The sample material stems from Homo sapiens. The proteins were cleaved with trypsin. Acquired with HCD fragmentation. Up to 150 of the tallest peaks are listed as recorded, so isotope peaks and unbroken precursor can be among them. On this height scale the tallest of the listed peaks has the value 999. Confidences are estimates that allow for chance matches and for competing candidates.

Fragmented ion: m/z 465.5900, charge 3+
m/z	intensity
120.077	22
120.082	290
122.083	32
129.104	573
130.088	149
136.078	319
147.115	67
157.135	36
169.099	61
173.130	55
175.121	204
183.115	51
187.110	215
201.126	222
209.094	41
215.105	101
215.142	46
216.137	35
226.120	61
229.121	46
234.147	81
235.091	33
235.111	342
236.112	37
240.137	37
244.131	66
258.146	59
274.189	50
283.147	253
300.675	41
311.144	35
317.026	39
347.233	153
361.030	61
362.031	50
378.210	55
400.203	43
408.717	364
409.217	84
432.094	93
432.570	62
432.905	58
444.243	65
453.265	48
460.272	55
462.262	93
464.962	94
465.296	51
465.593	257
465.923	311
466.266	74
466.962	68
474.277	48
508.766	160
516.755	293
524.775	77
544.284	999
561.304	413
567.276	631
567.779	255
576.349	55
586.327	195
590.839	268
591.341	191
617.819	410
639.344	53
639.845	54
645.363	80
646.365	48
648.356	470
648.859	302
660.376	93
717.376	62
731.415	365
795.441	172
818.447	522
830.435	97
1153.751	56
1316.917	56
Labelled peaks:
- y1 +K, 147.12
- y2 +S, 234.15
- y3 +L, 347.23
- y4 +D, 462.26
- y7 +GYI, 795.44
- y10^2 +KEK, 590.84
- y11^2 +D, 648.36
- y11^3, 432.57
- b2 +VD, 215.11
- b5^2 +KEK, 300.68
- b9^2, 524.78
- y1-H2O, 129.10
- y1-NH3, 130.09
- y2-H2O, 216.14
- y8-H2O^2, 453.27
- y11-NH3^2, 639.85
- a2, 187.11
- parent^3, 465.59
- imm. Y, 136.08
- y11^3 13C, 432.91
- parent^3 13C, 465.92
- y10^2 13C, 591.34
- y11^2 13C, 648.86
Suggested sequence: VDKEKGYIDLSK (99%)
PTMs: none; Error: +2.1 ppm; Protein: Eukaryotic translation initiation factor 2 subunit 1 (EIF2S1, P05198); Residues: 76-87; Protein's organism: Homo sapiens; Residues whose order the peaks leave open: K3-K5, G6-I8